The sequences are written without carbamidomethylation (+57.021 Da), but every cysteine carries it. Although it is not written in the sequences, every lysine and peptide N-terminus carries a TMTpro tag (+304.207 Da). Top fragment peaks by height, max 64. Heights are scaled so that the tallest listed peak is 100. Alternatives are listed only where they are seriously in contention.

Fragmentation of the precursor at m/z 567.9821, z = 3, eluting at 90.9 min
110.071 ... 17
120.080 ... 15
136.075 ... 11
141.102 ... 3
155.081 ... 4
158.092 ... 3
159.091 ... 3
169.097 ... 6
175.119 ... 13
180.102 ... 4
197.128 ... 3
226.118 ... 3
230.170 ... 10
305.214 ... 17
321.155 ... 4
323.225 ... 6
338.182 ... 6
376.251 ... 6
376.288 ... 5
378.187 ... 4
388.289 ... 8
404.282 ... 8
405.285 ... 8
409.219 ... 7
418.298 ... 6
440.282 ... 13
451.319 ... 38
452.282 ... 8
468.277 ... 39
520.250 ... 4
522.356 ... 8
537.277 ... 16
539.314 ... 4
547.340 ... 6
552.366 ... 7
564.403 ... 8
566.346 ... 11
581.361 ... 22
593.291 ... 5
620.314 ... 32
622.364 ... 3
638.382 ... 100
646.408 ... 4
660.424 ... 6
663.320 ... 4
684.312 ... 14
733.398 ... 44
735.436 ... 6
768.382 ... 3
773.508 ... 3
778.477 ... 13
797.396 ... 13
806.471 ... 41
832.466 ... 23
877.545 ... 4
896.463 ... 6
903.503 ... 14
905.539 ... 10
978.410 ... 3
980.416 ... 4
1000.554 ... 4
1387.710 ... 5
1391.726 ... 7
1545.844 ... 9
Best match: YLGPAVLM[+15.9949]QAYR (confident)
Modified residues: oxidation on M8; Formula: C72[13C]7H125N17[15N]2O20S; Mass error: +0.0 ppm; Matched intensity: 67%; Cleavages seen: 11 of 11; Species: Mus musculus; Measured neutral mass: 1700.924 Da; Residues the ladder does not order: none
Peak labels:
Y immonium 136.075
int PA-CO 141.102
int GP 155.081
y1-NH3 158.092
int PA 169.097
y1 175.119
int GPA 226.118
cleaved tag 305.214
y2-NH3 321.155
y2 338.182
y3 409.219
a1 440.282
b1 468.277
y4-NH3 520.250
y4 537.277
b2 581.361
y5-CH4SO 620.314
b3 638.382
y5 684.312
y6-CH4SO 733.398
b4 735.436
a5 778.477
y6 797.396
b5 806.471
y7-CH4SO 832.466
a6 877.545
y7 896.463
y8-CH4SO 903.503
b6 905.539
y9-CH4SO 1000.554

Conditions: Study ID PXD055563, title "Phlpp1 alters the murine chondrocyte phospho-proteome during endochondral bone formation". Taxon: Mus musculus. Sample conditions: material: chondrocytes; extract: total protein (unenriched); fraction: 03. Protease used: trypsin. Mass spectrometer used: Orbitrap Fusion Lumos.